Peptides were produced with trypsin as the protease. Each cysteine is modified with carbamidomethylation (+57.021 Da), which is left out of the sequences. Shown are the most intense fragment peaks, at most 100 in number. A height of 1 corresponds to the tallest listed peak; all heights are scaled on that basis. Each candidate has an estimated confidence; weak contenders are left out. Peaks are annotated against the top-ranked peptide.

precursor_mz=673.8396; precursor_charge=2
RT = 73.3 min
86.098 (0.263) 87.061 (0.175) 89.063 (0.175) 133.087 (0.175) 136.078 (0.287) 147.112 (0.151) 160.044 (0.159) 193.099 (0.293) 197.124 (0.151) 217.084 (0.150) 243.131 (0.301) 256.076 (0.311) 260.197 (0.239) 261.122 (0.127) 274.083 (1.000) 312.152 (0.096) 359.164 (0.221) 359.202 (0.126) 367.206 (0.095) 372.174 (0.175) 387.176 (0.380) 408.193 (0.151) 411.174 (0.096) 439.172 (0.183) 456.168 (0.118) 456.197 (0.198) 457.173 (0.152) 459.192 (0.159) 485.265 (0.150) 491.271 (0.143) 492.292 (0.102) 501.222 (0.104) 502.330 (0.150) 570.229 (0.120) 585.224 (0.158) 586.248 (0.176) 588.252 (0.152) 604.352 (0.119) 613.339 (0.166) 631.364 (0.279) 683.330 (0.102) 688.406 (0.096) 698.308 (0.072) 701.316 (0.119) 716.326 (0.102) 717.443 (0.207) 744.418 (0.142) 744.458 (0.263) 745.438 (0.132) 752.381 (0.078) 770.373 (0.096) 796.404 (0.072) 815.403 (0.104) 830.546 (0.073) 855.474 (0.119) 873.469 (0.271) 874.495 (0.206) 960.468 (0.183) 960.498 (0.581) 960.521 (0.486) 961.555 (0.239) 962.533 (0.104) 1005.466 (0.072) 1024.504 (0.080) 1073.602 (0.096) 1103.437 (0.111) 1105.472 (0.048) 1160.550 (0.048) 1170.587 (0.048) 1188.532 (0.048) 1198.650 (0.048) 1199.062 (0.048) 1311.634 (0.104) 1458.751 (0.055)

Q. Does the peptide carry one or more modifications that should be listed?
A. Yes. Reportable: formylation on the N-terminus.

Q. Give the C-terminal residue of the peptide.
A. It is lysine (K).

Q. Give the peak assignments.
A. y1 (147.112), y2 (260.197), y4 (502.330), y5 (631.364), y6 (744.458), y8 (960.521), y9 (1073.602), b1 (160.044), b2 (274.083), b3 (387.176), b6 (716.326), y7-H2O (855.474), b2-H2O (256.076), b4-H2O (456.197), b4-NH3 (457.173), b5-H2O (585.224), b6-H2O (698.308), int EIE (372.174), int EIEE (501.222), imm. L/I (86.098)

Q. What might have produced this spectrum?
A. (+27.99)-MNLSEIEELIK
Probability correct: 90%
Runners-up: none found

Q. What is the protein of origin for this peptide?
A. Biotin carboxyl carrier protein of acetyl-CoA carboxylase (B0X56_06820, A0ABD6QVW9, Helicobacter pylori), residues 1 to 11 (shared; other genes: 9).

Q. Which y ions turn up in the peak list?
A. y1, y2, y4, y5, y6, y8 and y9.